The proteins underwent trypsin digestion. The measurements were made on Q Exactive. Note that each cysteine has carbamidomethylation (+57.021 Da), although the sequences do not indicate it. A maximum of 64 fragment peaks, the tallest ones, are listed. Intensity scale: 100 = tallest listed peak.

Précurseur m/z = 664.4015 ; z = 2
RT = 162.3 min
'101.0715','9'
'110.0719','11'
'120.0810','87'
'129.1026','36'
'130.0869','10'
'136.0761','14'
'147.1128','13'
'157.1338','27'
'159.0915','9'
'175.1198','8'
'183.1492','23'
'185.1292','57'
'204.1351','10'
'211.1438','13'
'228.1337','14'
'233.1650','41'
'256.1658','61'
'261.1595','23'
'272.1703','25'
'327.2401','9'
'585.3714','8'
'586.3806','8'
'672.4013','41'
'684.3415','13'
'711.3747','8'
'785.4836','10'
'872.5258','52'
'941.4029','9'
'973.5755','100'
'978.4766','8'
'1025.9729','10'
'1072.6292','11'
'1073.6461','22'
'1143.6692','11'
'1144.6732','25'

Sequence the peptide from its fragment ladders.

Precursor: m/z 664.4015; charge: 2+; neutral mass: 1326.788 Da.

Start at 19.018 (water plus a proton) and follow the y series from the C-terminus:
y1 175.1198: +156.1020 = R
y2 272.1703: +97.0505 = P
y? 585.3714: +313.2011 = an unread stretch
y? 672.4013: +87.0299 = S
y? 785.4836: +113.0823 = L/I
y? 872.5258: +87.0422 = S
y? 973.5755: +101.0497 = T
y? 1072.6292: +99.0537 = V
y? 1143.6692: +71.0400 = A
From: last y ion; to: whole peptide (MH+); difference: 184.13 = perhaps A + L/I (order unknown)

From the N-terminus, the b series, with one proton (1.007) as its origin:
b2 185.1292: +184.1219 = perhaps A + L/I (order unknown)
b3 256.1658: +71.0366 = A

Reading, N- to C-terminus: [184.1219]AVTSLS[313.2011]PR (unresolved stretches are given as masses). L is written for L/I.

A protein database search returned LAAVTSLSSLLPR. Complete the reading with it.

Gap 184.1219 -> LA (184.121)
Gap 313.2011 -> SLL (313.200)
Its calculated mass is 1326.787 Da, and the precursor gives 1326.788.

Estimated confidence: 99%
Matched peaks:
175.1198	y1
272.1703	y2
585.3714	y5
672.4013	y6
785.4836	y7
872.5258	y8
973.5755	y9
1072.6292	y10
1143.6692	y11
185.1292	b2
256.1658	b3
157.1338	a2
183.1492	int(LP-28)
211.1438	int(LP)